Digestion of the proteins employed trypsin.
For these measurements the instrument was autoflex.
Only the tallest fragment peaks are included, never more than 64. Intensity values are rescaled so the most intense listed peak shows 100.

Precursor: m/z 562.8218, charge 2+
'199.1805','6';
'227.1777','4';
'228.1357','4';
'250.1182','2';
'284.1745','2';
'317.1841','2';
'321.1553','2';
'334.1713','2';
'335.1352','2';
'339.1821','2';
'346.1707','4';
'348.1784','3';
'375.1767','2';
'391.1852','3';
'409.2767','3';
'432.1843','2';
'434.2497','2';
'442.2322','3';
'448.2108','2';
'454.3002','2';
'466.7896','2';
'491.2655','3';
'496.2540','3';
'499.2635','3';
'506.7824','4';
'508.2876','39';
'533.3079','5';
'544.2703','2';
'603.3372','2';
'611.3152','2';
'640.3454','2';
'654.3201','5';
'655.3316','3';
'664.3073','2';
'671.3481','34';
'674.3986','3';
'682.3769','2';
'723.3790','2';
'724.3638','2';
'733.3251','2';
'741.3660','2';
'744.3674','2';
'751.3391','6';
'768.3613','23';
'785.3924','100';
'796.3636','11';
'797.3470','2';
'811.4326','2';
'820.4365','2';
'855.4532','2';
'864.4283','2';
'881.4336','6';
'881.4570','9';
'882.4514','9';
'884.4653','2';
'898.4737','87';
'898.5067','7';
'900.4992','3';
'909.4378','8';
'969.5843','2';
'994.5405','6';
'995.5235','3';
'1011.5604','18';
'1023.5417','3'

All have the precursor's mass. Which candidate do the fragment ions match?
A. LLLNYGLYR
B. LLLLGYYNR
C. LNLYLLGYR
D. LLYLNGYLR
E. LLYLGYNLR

Which one? A, LLLNYGLYR. For the b and y ions, the match counts are 8 for A, 4 for B, 3 for C, 5 for D and 3 for E.

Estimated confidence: firm
Matched peaks:
508.2876 → y4
671.3481 → y5
785.3924 → y6
898.4737 → y7
1011.5604 → y8
227.1777 → b2
454.3002 → b4
674.3986 → b6
321.1553 → y2-NH3
491.2655 → y4-NH3
654.3201 → y5-NH3
768.3613 → y6-NH3
881.4570 → y7-NH3
994.5405 → y8-NH3
199.1805 → a2
228.1357 → internal LN
335.1352 → internal NYG